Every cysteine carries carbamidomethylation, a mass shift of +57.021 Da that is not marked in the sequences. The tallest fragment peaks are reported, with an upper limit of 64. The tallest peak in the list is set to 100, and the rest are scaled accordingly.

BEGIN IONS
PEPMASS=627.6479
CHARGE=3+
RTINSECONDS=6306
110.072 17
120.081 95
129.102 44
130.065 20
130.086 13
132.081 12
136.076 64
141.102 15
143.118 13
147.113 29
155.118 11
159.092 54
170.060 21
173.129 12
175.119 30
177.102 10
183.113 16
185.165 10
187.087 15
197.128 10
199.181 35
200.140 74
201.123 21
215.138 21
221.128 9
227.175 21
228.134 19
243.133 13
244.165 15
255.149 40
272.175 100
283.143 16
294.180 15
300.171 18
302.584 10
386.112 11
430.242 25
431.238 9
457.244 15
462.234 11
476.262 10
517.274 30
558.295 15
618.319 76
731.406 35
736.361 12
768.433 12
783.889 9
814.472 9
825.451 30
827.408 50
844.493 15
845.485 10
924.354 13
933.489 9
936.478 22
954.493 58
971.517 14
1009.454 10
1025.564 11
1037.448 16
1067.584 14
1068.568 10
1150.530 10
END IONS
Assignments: y1 175.119, y4 430.242, y5 517.274, y6 618.319, y7 731.406, y8 844.493, y15++ 783.889, y16++ 827.408, b2 228.134, b9 924.354, b10 1037.448, b11 1150.530, a2 200.140, a10 1009.454
Top hit: NISVNDDGSILITSPTGR plus a sodium ion in place of a proton (+21.982 Da), site not determined
Posterior probability: 90%
Lower-ranked matches: -
Neutral mass: 1879.922 Da

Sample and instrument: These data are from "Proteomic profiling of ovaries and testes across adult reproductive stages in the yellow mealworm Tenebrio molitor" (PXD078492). Organism of origin: Tenebrio molitor. The sample: material: ovary; time: 1 days post-eclosion. Digestion enzyme: trypsin. The peptide ions were fragmented by HCD; the mass spectrometer was Q Exactive HF.